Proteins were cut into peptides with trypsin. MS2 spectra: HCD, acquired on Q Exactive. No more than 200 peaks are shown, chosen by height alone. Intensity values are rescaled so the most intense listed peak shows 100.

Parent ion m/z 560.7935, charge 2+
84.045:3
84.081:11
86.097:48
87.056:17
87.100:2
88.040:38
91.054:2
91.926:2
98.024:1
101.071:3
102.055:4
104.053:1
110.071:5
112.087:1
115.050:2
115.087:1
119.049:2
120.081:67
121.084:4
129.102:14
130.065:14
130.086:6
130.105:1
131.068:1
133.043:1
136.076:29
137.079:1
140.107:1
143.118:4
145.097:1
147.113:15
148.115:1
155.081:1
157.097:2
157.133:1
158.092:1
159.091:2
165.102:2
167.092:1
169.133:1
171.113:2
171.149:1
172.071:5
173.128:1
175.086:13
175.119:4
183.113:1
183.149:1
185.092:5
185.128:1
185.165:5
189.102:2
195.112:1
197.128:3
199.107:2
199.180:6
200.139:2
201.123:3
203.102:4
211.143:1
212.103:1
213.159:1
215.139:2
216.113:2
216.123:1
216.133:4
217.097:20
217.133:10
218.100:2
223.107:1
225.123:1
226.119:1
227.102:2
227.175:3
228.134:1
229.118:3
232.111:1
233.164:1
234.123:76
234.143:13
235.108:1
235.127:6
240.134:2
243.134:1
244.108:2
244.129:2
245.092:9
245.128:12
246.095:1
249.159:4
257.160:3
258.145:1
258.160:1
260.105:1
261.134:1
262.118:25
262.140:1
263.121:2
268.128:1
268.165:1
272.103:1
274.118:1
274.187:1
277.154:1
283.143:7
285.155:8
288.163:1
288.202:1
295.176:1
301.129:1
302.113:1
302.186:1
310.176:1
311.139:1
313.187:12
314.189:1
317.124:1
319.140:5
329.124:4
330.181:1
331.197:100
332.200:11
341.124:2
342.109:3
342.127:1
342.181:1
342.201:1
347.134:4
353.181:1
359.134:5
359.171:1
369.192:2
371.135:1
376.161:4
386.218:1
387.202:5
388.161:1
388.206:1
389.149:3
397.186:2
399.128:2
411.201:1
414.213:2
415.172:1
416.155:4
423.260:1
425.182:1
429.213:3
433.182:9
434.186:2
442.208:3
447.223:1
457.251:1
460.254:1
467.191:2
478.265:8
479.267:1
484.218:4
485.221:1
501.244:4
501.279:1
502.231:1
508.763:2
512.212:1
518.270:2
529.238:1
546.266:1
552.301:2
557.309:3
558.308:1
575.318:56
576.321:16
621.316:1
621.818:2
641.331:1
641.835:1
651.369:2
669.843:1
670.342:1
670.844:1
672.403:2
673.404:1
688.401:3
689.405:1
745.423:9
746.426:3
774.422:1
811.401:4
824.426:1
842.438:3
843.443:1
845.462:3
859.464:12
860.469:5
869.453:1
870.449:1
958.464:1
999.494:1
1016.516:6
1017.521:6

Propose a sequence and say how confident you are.
1) NFNGIPFPSK | confident, 99%

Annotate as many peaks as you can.
ion	m/z
K-NH3 immonium	84.081
L/I immonium	86.097
a1	87.056
L/I immonium isotope	87.100
F immonium	120.081
F immonium isotope	121.084
y1-H2O	129.102
y1-NH3	130.086
y1-H2O isotope	130.105
int(GI-CO)	143.118
y1	147.113
y1 isotope	148.115
int(PS-CO)	157.097
int(GI)	171.113
int(NG)	172.071
int(IP-CO)	183.149
int(PS)	185.092
int(IP)	211.143
y2-H2O	216.133
int(PF-CO)	217.133
a2	234.123
y2	234.143
a2 isotope	235.127
b2-H2O	244.108
b2-NH3	245.092
int(PF)	245.128
b2-NH3 isotope	246.095
b2	262.118
b2 isotope	263.121
int(GIP)	268.165
int(NGI)	285.155
y5^2	288.163
y3-H2O	313.187
y3-H2O isotope	314.189
int(FNG)	319.140
y3	331.197
y3 isotope	332.200
int(PFP)	342.181
b3-NH3	359.134
b3	376.161
b4-H2O	415.172
b4-NH3	416.155
int(PFPS)	429.213
b4	433.182
b4 isotope	434.186
y4-H2O	460.254
y4	478.265
y4 isotope	479.267
a5	518.270
b5-NH3	529.238
b5	546.266
y5-H2O	557.309
y5-H2O isotope	558.308
y5	575.318
y5 isotope	576.321
y6	688.401
y6 isotope	689.405
y7	745.423
y7 isotope	746.426
y8-NH3	842.438
y8-NH3 isotope	843.443
y8	859.464
y8 isotope	860.469